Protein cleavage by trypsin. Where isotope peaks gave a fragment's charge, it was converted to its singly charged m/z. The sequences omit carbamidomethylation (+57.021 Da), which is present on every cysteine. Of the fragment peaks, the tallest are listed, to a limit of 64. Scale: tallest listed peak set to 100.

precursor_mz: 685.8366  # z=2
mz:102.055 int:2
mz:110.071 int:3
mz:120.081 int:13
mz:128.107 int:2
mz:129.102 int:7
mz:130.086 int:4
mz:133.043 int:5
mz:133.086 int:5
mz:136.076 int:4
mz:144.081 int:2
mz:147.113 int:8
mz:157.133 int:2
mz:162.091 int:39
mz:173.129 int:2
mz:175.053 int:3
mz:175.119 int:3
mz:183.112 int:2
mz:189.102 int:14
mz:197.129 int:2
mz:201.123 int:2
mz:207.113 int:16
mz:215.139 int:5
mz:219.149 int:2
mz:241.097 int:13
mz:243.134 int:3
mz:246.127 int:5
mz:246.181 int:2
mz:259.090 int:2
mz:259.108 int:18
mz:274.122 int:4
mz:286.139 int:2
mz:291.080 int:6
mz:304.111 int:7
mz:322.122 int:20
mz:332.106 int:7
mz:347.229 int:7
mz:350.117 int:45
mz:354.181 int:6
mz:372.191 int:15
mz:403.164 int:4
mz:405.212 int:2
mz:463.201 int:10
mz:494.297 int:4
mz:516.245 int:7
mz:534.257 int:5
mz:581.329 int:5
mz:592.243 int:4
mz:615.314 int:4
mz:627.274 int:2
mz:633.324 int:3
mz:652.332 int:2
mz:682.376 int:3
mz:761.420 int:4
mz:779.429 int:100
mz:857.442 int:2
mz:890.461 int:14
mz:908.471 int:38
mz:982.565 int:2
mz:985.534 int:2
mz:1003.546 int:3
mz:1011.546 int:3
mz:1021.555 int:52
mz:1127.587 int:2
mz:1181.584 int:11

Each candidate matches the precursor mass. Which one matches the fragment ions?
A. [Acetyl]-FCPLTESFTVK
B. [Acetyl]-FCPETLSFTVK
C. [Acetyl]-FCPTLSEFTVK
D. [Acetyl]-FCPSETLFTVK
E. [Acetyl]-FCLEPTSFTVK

Choice E, [Acetyl]-FCLEPTSFTVK.

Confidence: 85%
Explained peaks:
147.113 → y1
246.181 → y2
347.229 → y3
494.297 → y4
581.329 → y5
682.376 → y6
779.429 → y7
908.471 → y8
1021.555 → y9
1181.584 → y10
350.117 → b2
463.201 → b3
592.243 → b4
129.102 → y1-H2O
130.086 → y1-NH3
761.420 → y7-H2O
890.461 → y8-H2O
1003.546 → y9-H2O
332.106 → b2-H2O
162.091 → a1
322.122 → a2
173.129 → internal TV-CO
183.112 → internal TV-H2O
201.123 → internal TV
215.139 → internal LE-CO
243.134 → internal LE
246.127 → internal CL-CO
274.122 → internal CL
286.139 → internal PTS
403.164 → internal CLE
534.257 → internal PTSFT
633.324 → internal PTSFTV
102.055 → immonium E
120.081 → immonium F
133.043 → immonium C(cam)